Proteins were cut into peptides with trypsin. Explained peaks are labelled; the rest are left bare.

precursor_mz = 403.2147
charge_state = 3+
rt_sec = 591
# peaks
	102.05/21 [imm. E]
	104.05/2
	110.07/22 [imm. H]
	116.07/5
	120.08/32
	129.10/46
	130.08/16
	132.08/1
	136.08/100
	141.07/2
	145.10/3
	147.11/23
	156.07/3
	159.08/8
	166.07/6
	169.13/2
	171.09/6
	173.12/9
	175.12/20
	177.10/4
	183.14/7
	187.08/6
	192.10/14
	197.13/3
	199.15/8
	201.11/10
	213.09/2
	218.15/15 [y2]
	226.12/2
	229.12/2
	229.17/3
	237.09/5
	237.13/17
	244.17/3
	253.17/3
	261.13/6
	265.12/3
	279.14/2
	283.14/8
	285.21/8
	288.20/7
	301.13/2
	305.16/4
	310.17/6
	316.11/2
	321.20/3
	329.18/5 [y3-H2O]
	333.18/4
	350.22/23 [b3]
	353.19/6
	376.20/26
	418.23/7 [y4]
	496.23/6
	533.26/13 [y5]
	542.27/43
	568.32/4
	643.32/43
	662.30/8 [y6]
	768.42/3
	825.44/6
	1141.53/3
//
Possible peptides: {"VHIPVEDAEAK": "firm"}
Modified residues: none | Calculated mass: 1206.6245 Da | Share of listed intensity explained: 17% | Residues whose order the peaks leave open: V1-I3, P4-V5, A8-E9, A10-K11